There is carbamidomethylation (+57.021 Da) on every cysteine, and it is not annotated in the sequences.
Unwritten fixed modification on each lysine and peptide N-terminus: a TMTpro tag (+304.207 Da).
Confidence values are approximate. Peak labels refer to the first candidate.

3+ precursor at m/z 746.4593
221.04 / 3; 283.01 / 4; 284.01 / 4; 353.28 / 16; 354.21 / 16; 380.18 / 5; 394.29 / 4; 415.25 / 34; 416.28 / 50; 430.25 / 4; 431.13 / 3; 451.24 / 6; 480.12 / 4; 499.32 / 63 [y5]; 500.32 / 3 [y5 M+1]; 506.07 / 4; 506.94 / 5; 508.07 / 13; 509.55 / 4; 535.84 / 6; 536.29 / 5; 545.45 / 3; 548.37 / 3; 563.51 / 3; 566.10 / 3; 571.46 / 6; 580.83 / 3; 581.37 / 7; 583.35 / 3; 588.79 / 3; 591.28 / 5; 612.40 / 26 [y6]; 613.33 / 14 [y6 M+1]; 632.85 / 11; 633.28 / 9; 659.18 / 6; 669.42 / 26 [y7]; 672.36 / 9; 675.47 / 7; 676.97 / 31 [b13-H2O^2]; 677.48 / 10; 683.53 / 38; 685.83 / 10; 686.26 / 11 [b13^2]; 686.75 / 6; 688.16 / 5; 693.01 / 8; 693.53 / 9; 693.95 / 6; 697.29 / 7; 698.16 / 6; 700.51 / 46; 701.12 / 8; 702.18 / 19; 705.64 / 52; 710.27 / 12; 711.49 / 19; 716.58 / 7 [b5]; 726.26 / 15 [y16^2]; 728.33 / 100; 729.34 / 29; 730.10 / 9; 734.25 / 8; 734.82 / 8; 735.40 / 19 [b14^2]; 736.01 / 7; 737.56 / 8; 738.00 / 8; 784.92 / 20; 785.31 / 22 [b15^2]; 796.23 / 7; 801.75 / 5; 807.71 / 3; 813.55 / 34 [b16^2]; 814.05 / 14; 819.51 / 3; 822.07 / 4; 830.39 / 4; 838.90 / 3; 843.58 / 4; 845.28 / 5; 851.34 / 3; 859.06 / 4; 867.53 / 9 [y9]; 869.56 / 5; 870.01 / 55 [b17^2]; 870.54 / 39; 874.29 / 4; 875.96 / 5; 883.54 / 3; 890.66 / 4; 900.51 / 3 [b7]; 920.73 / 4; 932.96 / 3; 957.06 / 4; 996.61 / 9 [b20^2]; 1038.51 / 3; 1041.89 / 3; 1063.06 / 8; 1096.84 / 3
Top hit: AVLGAAILGAGTAVVGLPGVAR
Confidence: 90%
Not ruled out: none in contention
Precursor error: -1.4 ppm
Cleavages seen: 9 of 21
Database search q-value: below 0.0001
Observed mass: 2236.356 Da
Order taken from the database: A1-A5, L8-A13, P18-V20, A21-R22

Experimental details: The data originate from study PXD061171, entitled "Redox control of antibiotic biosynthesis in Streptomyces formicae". Sampled organism(s): Streptomyces formicae. Sample conditions: material: whole-cell biomass; medium: SFM agar; time: 5 days growth. Peptides were generated by digestion with trypsin. Mass spectrometer Orbitrap Eclipse, fragmentation CID. Fragment masses are of low resolution, good to about 0.5 m/z.